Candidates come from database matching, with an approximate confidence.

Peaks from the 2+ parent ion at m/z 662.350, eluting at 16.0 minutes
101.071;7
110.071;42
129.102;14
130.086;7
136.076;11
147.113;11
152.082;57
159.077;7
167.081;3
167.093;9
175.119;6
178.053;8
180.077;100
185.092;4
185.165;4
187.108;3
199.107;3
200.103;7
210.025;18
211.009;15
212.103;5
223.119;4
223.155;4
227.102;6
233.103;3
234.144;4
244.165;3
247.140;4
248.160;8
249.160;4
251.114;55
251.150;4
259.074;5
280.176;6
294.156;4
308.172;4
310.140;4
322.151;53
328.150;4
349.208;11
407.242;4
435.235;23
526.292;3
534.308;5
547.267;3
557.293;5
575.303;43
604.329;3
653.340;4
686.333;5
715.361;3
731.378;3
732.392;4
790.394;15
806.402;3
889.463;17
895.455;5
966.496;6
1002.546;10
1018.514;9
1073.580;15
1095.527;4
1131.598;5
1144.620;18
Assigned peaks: 101.071 [imm(Q)] | 110.071 [imm(H)] | 129.102 [y1-18] | 130.086 [y1-17] | 147.113 [y1] | 152.082 [a1] | 180.077 [b1] | 187.108 [VS internal] | 199.107 [PE-28 internal] | 223.119 [a2] | 227.102 [PE internal] | 233.103 [b2-18] | 248.160 [y2] | 251.114 [b2] | 294.156 [a3] | 310.140 [PET-18 internal] | 322.151 [b3] | 328.150 [PET internal] | 349.208 [y3] | 407.242 [a4] | 435.235 [b4] | 534.308 [b5] | 557.293 [y5-18] | 575.303 [y5] | 653.340 [prec-18^2] | 686.333 [y6-17] | 731.378 [b7-18] | 790.394 [y7] | 889.463 [y8] | 1002.546 [y9] | 1073.580 [y10] | 1144.620 [y11]
Possible sequences:
1) (ac)-HAALVSQPETTK (firm, 99%)
Chemical formula: C57H94N16O20; Matched intensity: 75%; Protein match: Microtubule-associated protein 2 (MAP2, P11137); Position in protein: 194-205; Protein's organism: Homo sapiens; Residues the ladder does not order: S6-Q7, P8-E9

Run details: The biological material was derived from Homo sapiens. Conditions of this sample: run type: fraction series; material: post-mortem brain tissue; clinical group: dementia; fraction: ERLIC fraction 06. Protease for the digest: trypsin. Ions fragmented via HCD.